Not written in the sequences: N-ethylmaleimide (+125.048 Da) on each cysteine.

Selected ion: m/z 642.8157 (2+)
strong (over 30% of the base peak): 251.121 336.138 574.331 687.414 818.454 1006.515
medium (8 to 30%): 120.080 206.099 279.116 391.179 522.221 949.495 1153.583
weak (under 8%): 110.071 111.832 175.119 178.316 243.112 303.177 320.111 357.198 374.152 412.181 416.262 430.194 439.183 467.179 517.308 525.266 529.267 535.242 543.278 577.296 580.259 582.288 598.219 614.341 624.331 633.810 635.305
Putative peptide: MFGMMLGTLQR (high, 99%)
Modifications: none | Monoisotopic mass: 1283.6189 Da | Error: -1.6 ppm | Intensity explained: 82% | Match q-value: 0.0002
Ion assignments: y9 = 1006.52 | y5 = 574.33 | y7 = 818.45 | a2 = 251.12 | y6 = 687.41 | b3 = 336.14 | y10 = 1153.58 | b2 = 279.12 | y8 = 949.50 | immonium F = 120.08 | b4 = 467.18 | y4 = 517.31 | y1 = 175.12 | a4 = 439.18 | p-H2O^2+ = 633.81 | b5 = 598.22 | y3 = 416.26 | y2 = 303.18 | y10^2+ = 577.30 | int. GMM = 320.11

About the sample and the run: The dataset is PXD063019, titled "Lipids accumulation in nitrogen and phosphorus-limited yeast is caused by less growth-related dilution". Species in the dataset: Yarrowia lipolytica and Rhodotorula toruloides. Recorded for this sample: strain: IFO0880; material: cells; method: label-free data-dependent acquisition, Orbitrap Fusion Lumos. The enzyme used for digestion was trypsin. Fragmentation = HCD.